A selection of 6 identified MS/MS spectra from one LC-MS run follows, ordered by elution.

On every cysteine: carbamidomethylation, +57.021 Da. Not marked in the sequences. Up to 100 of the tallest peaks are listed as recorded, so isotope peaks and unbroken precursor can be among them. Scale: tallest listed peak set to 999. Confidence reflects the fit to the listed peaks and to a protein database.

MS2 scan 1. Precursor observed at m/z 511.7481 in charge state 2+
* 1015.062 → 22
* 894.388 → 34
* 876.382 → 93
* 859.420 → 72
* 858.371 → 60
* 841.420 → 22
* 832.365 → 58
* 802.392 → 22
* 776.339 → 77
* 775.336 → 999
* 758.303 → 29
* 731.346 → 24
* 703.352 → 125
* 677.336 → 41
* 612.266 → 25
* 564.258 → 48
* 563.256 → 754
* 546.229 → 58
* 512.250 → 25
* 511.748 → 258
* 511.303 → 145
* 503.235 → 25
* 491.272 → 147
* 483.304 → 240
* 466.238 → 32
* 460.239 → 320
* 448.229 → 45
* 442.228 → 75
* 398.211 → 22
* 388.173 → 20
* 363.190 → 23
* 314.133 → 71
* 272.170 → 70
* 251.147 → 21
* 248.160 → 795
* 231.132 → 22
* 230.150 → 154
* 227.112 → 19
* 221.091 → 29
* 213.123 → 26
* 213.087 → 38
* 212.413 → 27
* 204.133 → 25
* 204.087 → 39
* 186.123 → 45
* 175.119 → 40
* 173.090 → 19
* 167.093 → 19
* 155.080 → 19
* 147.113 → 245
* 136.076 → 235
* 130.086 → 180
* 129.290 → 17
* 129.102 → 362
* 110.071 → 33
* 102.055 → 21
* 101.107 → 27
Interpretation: YGARDPDTK
Chance of being right: 0.99
Share of listed intensity explained: 79%; Bonds covered: 7 of 8
Identified fragments: y1+ 147.113; y2+ 248.160; y3+ 363.190; y4+ 460.239; y8+ 859.420; b2+ 221.091; b4+ 448.229; b5+ 563.256; b7+ 775.336; b7++ 388.173; b8+ 876.382; y1-H2O+ 129.102; y1-NH3+ 130.086; y2-H2O+ 230.150; y2-NH3+ 231.132; y4-H2O+ 442.228; y8-H2O+ 841.420; b5-NH3+ 546.229; b7-NH3+ 758.303; b8-H2O+ 858.371; p-NH3++ 503.235; p++ 511.748; internal DP 213.087; internal PDT 314.133; Imm-K 101.107; Imm-Y 136.076; p++ iso1 512.250; b5+ iso1 564.258; b7+ iso1 776.339

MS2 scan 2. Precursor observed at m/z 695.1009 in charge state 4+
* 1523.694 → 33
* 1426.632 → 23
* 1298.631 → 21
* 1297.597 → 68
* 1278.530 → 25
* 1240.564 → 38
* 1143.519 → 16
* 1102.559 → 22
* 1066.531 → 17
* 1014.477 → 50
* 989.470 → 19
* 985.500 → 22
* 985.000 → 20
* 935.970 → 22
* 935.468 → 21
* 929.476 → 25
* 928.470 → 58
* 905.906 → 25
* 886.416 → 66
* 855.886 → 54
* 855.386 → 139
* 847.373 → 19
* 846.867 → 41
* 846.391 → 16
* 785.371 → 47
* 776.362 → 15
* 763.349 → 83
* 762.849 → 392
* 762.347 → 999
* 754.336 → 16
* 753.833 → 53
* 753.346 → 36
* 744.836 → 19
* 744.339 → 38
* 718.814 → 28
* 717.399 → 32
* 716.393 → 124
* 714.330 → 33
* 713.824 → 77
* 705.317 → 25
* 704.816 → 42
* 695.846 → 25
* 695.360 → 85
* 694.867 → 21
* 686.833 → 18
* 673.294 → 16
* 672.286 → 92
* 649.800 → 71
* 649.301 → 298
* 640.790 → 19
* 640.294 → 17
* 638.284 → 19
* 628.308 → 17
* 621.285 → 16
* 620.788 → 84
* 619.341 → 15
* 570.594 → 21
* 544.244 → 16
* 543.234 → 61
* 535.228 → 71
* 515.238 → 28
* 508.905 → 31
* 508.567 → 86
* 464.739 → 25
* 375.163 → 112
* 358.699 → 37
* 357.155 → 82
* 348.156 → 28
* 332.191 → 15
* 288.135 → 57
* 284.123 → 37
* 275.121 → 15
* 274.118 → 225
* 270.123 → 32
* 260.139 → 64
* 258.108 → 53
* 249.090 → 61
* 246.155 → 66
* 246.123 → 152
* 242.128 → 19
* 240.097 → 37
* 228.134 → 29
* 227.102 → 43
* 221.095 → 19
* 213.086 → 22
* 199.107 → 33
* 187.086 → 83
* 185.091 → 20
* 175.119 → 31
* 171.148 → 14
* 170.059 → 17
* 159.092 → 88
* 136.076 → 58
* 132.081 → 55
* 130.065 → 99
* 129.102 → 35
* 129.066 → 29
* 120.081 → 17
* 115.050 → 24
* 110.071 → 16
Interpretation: M[+15.9949]TVVQAYVGDVHYKEIPDPSSINAK
Chance of being right: 0.90
Share of listed intensity explained: 12%; Bonds covered: 9 of 24
Identified fragments: y3+ 332.191; y6+ 619.341; y7+ 716.393; y7++ 358.699; y9+ 928.470; y9++ 464.739; y17++ 935.468; y18++ 985.000; y19++ 1066.531; b2+ 249.090; b3+ 348.156; y1-H2O+ 129.102; b2-CH4SO+ 185.091; b6-H2O+ 628.308; b12-H2O+ 1298.631; a2+ 221.095; Imm-H 110.071; Imm-Y 136.076; y7+ iso1 717.399; y9+ iso1 929.476; y17++ iso1 935.970; y18++ iso1 985.500
Looks chimeric with: SWTWPEGPEQTLHCEAR (3+, m/z 695.32): y1+ 175.119; y2+ 246.155; b2+ 274.118; b3+ 375.163; y4+ 535.228; y5+ 672.286; y6+ 785.371; y7+ 886.416; y8+ 1014.477; y9+ 1143.519; y10+ 1240.564; y11+ 1297.597; y12+ 1426.632; y13+ 1523.694

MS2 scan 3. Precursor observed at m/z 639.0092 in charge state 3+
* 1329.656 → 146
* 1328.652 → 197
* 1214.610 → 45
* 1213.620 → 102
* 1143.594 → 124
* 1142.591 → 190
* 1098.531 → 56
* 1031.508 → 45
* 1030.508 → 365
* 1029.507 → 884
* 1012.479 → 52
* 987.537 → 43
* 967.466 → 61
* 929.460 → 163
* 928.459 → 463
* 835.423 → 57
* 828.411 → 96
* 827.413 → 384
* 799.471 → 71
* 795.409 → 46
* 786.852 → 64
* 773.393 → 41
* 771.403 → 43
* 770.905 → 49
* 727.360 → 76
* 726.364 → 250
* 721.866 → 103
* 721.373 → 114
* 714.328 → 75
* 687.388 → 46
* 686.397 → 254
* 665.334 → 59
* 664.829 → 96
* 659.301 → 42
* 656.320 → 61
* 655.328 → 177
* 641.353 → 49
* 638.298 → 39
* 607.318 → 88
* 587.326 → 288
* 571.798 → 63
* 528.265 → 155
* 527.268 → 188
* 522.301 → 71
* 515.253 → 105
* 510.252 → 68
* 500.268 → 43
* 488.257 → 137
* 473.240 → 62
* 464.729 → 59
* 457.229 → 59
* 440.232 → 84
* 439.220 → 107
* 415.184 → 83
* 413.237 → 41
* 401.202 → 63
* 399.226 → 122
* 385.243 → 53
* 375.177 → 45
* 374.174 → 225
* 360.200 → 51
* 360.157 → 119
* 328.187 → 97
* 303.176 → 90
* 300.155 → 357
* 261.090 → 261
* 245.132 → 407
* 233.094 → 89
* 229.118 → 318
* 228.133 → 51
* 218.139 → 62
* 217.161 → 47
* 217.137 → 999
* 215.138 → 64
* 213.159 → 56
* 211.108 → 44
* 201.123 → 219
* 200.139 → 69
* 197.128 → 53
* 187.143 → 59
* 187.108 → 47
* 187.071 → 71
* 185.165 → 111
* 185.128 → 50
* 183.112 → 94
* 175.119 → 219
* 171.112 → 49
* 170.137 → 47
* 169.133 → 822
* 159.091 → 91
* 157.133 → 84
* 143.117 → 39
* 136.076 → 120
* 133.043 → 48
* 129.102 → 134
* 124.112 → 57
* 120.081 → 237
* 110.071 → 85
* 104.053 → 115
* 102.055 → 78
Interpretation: LGELDGEITSTLVVQQGR
Chance of being right: 0.99
Share of listed intensity explained: 23%; Bonds covered: 12 of 17
Identified fragments: y1+ 175.119; y3+ 360.200; y4+ 488.257; y5+ 587.326; y6+ 686.397; y7+ 799.471; b2+ 171.112; b3+ 300.155; b4+ 413.237; b7+ 714.328; b8+ 827.413; b9+ 928.459; b5-H2O+ 510.252; b11-H2O+ 1098.531; a2+ 143.117; a4+ 385.243; internal GEIT 401.202; internal GELD 415.184; Imm-E 102.055; b8+ iso1 828.411; b9+ iso1 929.460

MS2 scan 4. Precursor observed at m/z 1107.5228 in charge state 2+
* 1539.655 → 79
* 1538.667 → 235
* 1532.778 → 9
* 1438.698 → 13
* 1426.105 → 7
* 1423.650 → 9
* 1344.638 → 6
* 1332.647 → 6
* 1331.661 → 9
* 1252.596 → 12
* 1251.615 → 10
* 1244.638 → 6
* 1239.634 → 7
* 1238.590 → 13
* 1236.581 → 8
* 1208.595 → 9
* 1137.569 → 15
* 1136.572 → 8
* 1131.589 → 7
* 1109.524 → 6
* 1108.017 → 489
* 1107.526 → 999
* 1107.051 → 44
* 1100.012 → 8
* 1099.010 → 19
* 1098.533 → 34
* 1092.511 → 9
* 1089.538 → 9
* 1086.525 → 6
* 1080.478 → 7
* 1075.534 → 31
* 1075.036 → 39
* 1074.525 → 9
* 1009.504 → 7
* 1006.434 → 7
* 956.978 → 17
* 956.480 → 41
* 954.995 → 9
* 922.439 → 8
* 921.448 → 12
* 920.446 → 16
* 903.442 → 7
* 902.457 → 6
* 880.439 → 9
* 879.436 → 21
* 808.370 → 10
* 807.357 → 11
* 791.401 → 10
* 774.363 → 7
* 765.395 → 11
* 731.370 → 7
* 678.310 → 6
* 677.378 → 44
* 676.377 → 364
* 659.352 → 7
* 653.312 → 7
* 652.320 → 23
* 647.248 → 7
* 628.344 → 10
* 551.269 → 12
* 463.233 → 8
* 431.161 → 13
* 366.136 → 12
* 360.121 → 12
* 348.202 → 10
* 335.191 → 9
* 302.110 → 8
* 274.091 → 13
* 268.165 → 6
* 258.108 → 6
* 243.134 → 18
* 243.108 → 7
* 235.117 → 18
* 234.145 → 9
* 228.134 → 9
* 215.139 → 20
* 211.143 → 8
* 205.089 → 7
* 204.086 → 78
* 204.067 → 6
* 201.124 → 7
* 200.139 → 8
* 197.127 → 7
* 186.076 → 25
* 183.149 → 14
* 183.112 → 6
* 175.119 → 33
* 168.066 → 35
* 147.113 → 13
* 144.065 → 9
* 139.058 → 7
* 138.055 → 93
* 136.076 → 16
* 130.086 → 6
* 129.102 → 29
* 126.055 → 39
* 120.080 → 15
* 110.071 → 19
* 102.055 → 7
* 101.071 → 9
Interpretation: [+42.0106]-MEGASFGAGRAGAAFDPVSFAR
Chance of being right: 0.90
Share of listed intensity explained: 56%; Bonds covered: 9 of 21
Identified fragments: y1+ 175.119; y6+ 676.377; y7+ 791.401; y9+ 1009.504; y11+ 1137.569; y12+ 1208.595; y20++ 956.480; b3+ 360.121; b4+ 431.161; b10+ 1006.434; b15+ 1423.650; b16+ 1538.667; y4-NH3+ 463.233; y6-NH3+ 659.352; y7-NH3+ 774.363; y8-H2O+ 920.446; y16-NH3+ 1532.778; b6-H2O+ 647.248; p-H2O++ 1098.533; p-NH3++ 1099.010; p++ 1107.526; internal PV 197.127; internal EGA 258.108; Imm-E 102.055; Imm-F 120.080; y6+ iso1 677.378; y8-H2O+ iso1 921.448; y20++ iso1 956.978

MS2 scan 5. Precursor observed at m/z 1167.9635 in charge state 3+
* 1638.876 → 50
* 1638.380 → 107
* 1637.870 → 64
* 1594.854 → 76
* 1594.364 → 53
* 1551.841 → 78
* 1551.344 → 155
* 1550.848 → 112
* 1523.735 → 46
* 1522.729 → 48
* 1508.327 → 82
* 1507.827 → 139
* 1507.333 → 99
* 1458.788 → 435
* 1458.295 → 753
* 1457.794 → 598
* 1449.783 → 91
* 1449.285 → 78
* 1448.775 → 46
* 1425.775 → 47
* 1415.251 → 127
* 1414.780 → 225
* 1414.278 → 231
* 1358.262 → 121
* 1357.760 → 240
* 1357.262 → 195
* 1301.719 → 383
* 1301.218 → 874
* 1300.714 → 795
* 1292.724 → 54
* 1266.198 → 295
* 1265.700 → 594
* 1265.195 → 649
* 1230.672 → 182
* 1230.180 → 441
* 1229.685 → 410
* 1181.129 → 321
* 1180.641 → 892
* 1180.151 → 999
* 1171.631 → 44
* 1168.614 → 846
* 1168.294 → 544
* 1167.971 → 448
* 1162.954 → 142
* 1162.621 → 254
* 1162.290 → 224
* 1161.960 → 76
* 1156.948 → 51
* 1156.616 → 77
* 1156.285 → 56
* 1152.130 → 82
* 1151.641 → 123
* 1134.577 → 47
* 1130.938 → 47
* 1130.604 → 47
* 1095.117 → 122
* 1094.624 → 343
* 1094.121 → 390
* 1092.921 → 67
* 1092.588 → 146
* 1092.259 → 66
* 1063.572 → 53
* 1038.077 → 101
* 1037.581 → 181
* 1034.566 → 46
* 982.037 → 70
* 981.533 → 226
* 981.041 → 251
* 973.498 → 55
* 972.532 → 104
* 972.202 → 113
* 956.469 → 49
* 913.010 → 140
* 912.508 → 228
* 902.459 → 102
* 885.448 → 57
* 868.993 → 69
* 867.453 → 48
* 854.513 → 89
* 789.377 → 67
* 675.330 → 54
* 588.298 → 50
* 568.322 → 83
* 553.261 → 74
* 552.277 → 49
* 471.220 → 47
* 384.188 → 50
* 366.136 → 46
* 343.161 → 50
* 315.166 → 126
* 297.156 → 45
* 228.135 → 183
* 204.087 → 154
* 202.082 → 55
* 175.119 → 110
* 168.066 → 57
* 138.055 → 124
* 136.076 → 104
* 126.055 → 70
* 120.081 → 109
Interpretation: LNSSSVSNLAAVGDLLHSSQASLTAALGLRPAPAGR
Chance of being right: 0.99
Share of listed intensity explained: 74%; Bonds covered: 19 of 35
Identified fragments: y1+ 175.119; y6+ 568.322; y18++ 868.993; y19++ 912.508; y20++ 981.041; y21++ 1037.581; y22++ 1094.121; y23++ 1151.641; y24++ 1180.151; y25++ 1229.685; y26++ 1265.195; y27++ 1300.714; y28++ 1357.262; y29++ 1414.278; y30++ 1457.794; y31++ 1507.333; y32++ 1550.848; y33++ 1594.364; y34++ 1637.870; y34+++ 1092.259; b2+ 228.135; b3+ 315.166; b6+ 588.298; b7+ 675.330; b8+ 789.377; b9+ 902.459; b10+ 973.498; y24-NH3++ 1171.631; y30-H2O++ 1448.775; b3-H2O+ 297.156; b4-H2O+ 384.188; b5-H2O+ 471.220; b10-NH3+ 956.469; p-H2O+++ 1161.960; p-NH3+++ 1162.290; p+++ 1167.971; internal NS 202.082; internal AVGD 343.161; y19++ iso1 913.010; y21++ iso1 1038.077; y34+++ iso1 1092.588; y34+++ iso2 1092.921; y22++ iso1 1094.624; y22++ iso2 1095.117; p-NH3+++ iso1 1162.621; p-NH3+++ iso2 1162.954; y25++ iso1 1230.180; y25++ iso2 1230.672; y26++ iso1 1265.700; y26++ iso2 1266.198; y27++ iso1 1301.218; y27++ iso2 1301.719; y28++ iso1 1357.760; y28++ iso2 1358.262; y29++ iso1 1414.780; y30-H2O++ iso1 1449.285; y30-H2O++ iso2 1449.783; y30++ iso1 1458.295; y30++ iso2 1458.788; y31++ iso1 1507.827; y31++ iso2 1508.327; y32++ iso1 1551.344; y32++ iso2 1551.841; y33++ iso1 1594.854; y34++ iso1 1638.380; y34++ iso2 1638.876

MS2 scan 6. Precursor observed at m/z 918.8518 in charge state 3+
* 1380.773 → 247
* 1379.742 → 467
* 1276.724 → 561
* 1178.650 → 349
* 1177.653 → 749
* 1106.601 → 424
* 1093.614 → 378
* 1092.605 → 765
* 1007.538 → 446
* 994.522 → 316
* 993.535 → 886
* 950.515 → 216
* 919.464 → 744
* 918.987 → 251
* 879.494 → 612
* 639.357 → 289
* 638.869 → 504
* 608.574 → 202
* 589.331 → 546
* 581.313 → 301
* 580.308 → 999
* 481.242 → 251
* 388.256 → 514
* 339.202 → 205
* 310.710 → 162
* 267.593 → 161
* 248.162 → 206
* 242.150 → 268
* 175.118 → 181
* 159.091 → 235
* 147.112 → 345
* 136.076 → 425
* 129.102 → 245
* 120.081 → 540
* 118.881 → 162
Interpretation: GPSPAAVSLGLGVAVVSSLVNGSTFVLQK
Chance of being right: 0.90
Share of listed intensity explained: 64%; Bonds covered: 12 of 28
Identified fragments: y1+ 147.112; y3+ 388.256; y8+ 879.494; y9+ 993.535; y10+ 1092.605; y13+ 1379.742; b6+ 481.242; b7+ 580.308; b11+ 950.515; b12+ 1007.538; b14+ 1177.653; b15+ 1276.724; y1-H2O+ 129.102; internal LQ 242.150; internal PAAV 339.202; Imm-F 120.081; b7+ iso1 581.313; y10+ iso1 1093.614; b14+ iso1 1178.650

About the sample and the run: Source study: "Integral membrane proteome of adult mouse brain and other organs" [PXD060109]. Derived from Mus musculus. Label-free quantitative proteomics of integral membrane fractions from brain and other organs of adult wild-type mice, used to compare the abundance of calcium transport systems (PMCA, NCX, SERCA) across tissues. There is one run per tissue. The sample: genotype: wild type; material: forebrain; extract: integral membrane fraction (carbonate-extracted); time: adult. The peptides result from digestion with trypsin.